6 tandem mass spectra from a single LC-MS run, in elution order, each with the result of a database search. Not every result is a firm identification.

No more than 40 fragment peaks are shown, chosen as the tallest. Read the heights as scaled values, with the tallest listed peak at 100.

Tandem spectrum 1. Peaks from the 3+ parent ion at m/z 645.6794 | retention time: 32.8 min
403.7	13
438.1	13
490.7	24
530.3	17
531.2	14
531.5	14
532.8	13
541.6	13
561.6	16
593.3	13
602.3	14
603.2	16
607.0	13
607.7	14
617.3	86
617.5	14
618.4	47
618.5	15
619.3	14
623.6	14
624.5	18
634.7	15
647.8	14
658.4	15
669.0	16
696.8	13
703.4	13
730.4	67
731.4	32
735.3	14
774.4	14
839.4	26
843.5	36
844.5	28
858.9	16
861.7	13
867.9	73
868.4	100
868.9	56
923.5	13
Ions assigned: 530.3 [y3] | 617.3 [y4] | 730.4 [y5] | 843.5 [y6] | 839.4 [y16(2+)] | 868.4 [y17(2+)] | 490.7 [b12(2+)] | 603.2 [b14(2+)] | 703.4 [y12(2+) or b16(2+)] | 731.4 [y5+i]
Rank 1: SLGGGTGSGM(ox)GTLLISK(gg)IR, 0.90
Theoretical neutral mass: 1934.0255 Da; Mass error: -4.7 ppm

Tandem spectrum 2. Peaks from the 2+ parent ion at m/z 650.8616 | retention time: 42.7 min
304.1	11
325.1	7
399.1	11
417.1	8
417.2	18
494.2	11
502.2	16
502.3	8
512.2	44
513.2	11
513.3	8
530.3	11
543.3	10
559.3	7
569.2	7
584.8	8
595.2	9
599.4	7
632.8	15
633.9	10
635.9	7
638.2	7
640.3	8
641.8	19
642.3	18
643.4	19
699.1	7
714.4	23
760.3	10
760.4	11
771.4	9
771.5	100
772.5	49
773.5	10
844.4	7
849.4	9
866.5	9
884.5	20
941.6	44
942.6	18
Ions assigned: 304.1 [y2] | 530.3 [y4] | 643.4 [y5] | 714.4 [y6] | 771.5 [y7] | 884.5 [y8] | 941.6 [y9] | 543.3 [y11(2+)] | 584.8 [y12-H2O(2+)] | 399.1 [b6-H2O] | 512.2 [b7-H2O] | 569.2 [b8-H2O] | 640.3 [b9-H2O] | 866.5 [b11-H2O] | 502.2 [a7] | 559.3 [a8] | 417.1 [b6 or y3] | 641.8 [parent-H2O(2+)] | 513.2 [b7-H2O+i] | 772.5 [y7+i] | 942.6 [y9+i]
Rank 1: GGTGSGLGALLLER, 0.99
Theoretical neutral mass: 1299.7147 Da; Mass error: -4.6 ppm

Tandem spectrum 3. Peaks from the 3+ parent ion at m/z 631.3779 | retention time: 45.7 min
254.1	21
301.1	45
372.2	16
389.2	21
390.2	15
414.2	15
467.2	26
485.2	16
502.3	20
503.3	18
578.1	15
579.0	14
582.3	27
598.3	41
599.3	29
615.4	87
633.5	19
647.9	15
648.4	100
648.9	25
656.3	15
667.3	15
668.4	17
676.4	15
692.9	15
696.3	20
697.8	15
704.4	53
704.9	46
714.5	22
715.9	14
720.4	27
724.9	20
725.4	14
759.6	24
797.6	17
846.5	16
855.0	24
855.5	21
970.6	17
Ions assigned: 389.2 [y2] | 502.3 [y3] | 615.4 [y4] | 714.5 [y5] | 970.6 [y7] | 648.4 [y10(2+)] | 704.4 [y11(2+)] | 855.0 [y15(2+)] | 485.2 [b6] | 598.3 [b7] | 372.2 [y2-NH3] | 254.1 [b3-H2O] | 467.2 [b6-H2O] | 301.1 [a4]
Rank 1: IASGGVLPNIQQVLLK(gg)K, 0.90; IASGGVLPNIQQVLLKK(gg), 0.05
The site of the modification is ambiguous.
Theoretical neutral mass: 1891.1255 Da; Mass error: -7.2 ppm

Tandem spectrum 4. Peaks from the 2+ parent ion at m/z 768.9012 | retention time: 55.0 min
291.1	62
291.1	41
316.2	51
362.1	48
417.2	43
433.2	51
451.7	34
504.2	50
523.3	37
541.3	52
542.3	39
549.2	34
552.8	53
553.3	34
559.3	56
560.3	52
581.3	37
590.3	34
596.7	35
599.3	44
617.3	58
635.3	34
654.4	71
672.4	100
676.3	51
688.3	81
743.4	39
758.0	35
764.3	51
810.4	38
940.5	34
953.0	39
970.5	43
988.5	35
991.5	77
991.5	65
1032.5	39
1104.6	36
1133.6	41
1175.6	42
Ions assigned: 291.1 [y3] | 362.1 [y4] | 433.2 [y5] | 617.3 [y7] | 764.3 [y8] | 316.2 [b3] | 417.2 [b4] | 559.3 [b6] | 672.4 [b7] | 991.5 [b10] | 1104.6 [b11] | 1175.6 [b12] | 541.3 [b6-H2O] | 654.4 [b7-H2O]
Rank 1: TTLTAAITM(ox)ALAATGN, 0.99
Theoretical neutral mass: 1535.7865 Da; Mass error: +0.9 ppm

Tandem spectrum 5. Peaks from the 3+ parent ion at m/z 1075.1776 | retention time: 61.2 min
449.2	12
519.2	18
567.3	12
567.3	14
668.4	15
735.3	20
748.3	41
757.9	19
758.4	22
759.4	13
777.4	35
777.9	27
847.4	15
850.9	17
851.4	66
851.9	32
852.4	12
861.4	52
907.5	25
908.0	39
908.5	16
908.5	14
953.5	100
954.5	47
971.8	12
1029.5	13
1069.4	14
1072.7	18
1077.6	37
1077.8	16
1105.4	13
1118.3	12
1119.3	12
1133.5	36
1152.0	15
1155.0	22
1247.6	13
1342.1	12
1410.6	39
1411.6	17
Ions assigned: 519.2 [y6] | 735.3 [y8] | 1410.6 [y14] | 567.3 [b5] | 668.4 [b6] | 953.5 [b9] | 851.4 [b16(2+)] | 908.0 [b17(2+)] | 1152.0 [b22(2+)] | 777.4 [b15-H2O(2+)] | 1069.4 [parent-H2O(3+)] | 954.5 [b9+i] | 1411.6 [y14+i]
Rank 1: WLGPLTGEVPSYLTGELPGDYGWDTAGLGSD, 0.60

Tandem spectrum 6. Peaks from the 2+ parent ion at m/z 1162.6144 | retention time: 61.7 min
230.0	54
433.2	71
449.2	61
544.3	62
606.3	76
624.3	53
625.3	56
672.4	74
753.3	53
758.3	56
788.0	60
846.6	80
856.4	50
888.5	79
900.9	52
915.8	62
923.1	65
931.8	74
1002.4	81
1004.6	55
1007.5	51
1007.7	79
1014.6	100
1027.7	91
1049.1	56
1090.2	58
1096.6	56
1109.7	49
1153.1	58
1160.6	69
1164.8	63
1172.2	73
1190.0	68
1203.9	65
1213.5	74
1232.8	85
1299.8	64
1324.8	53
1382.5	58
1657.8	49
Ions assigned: 544.3 [y5] | 672.4 [y6] | 1096.6 [y19(2+)] | 624.3 [b5] | 753.3 [b6] | 606.3 [b5-H2O] | 1153.1 [parent-H2O(2+)]
Rank 1: MPTFFETFPVILLDQNGVVR at M+1, 0.75

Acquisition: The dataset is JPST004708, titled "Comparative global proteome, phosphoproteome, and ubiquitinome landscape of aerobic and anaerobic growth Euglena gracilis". This one is from Euglena gracilis. Euglena gracilis cells were grown aerobically in nitrogen-free medium and then shifted to sealed, dark, non-shaken anaerobic incubation for 2 days, to study metabolic adaptation to anoxia. Global proteome, phosphoproteome and ubiquitome were profiled with three biological replicates per condition; these runs are the ubiquitinome (K-GG enriched) set. Experimental condition: strain: NIES-48; material: cells; treatment: anaerobic (sealed, dark, no shaking, 2 days); medium: nitrogen-free modified Cramer-Myers medium pH 3.5; extract: K-epsilon-GG ubiquitin remnant peptide enrichment; method: timsTOF HT, 60 min gradient, DDA. Proteolysis was carried out with trypsin. The fragment scans are low resolution (about ±0.5 m/z).